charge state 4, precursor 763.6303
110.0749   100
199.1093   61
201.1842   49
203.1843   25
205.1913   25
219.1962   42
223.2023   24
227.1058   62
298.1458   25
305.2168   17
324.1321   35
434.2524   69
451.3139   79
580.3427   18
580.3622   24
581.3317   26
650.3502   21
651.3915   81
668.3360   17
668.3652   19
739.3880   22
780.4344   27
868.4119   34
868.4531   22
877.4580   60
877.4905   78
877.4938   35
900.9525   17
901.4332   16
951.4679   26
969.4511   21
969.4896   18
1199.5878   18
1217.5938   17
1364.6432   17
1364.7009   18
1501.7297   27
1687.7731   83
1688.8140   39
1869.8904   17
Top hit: [iTRAQ8plex]-EFSAETFTFHADLC[Carbamidomethyl]TLPEAEK[iTRAQ8plex] - 0.99
Calculated monoisotopic mass: 3050.5157 Da; Precursor error: -7.7 ppm; Share of listed intensity explained: 44%; Bond coverage: 15 of 20; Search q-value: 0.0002; From protein: Albumin (ALB, P49064); Species: Felis catus; Order taken from the database: E5-T6, F7-T8, A11-D12, C14-L16
Ions assigned: 1687.7731 = b12; 651.3915 = y3; 451.3139 = y1; 434.2524 = b1; 877.4938 = y5; 780.4344 = y4; 1501.7297 = b10; 951.4679 = b6-H2O; 581.3317 = b2; 580.3622 = y2; 739.3880 = b4; 650.3502 = b3-H2O; 668.3652 = b3; 969.4896 = b6; 1199.5878 = b8-H2O; 900.9525 = b13²⁺; 1364.6432 = b9; 1217.5938 = b8

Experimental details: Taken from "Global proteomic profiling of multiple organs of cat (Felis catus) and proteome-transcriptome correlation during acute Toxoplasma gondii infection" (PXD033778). Material from Felis catus was analysed. Experimental condition: time: 7 days post-infection. The protease used was trypsin. Instrument of acquisition: TripleTOF 5600.